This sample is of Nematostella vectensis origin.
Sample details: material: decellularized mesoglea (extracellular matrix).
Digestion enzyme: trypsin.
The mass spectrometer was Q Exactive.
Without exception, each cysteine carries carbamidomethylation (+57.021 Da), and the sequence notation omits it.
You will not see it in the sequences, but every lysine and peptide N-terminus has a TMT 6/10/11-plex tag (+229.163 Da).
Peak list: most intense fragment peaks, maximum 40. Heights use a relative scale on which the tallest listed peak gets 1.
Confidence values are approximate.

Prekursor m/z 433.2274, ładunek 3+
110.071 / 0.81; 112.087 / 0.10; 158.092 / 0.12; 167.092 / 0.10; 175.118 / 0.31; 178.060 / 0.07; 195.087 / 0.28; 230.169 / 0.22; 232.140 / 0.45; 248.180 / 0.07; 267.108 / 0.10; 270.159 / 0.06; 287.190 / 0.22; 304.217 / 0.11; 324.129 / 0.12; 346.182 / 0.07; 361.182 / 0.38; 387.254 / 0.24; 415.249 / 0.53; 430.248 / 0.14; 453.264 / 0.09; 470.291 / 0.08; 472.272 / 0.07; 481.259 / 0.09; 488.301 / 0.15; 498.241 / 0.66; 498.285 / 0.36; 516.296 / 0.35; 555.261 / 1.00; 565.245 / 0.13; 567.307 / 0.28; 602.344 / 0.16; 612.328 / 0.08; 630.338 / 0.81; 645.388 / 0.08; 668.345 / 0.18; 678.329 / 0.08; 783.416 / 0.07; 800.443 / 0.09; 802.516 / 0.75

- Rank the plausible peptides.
  GQTNIGHEGR
Conf.: fairly high

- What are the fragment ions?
  y1	175.118
y2	232.140
y3	361.182
y4	498.241
y5	555.261
y6	668.345
b1	287.190
b2	415.249
b3	516.296
b4	630.338
b6	800.443
y1-NH3	158.092
b3-H2O	498.285
b4-H2O	612.328
b6-NH3	783.416
a2	387.254
a3	488.301
a4	602.344
int GH-CO	167.092
int GH	195.087
int HE	267.108
int GHE	324.129
immonium H	110.071
immonium R-NH3	112.087
whole tag	230.169

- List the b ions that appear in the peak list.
  b1, b2, b3, b4 and b6.

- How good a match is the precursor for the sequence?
  Referenced to the computed m/z of 433.2319, the error is -10.3 ppm.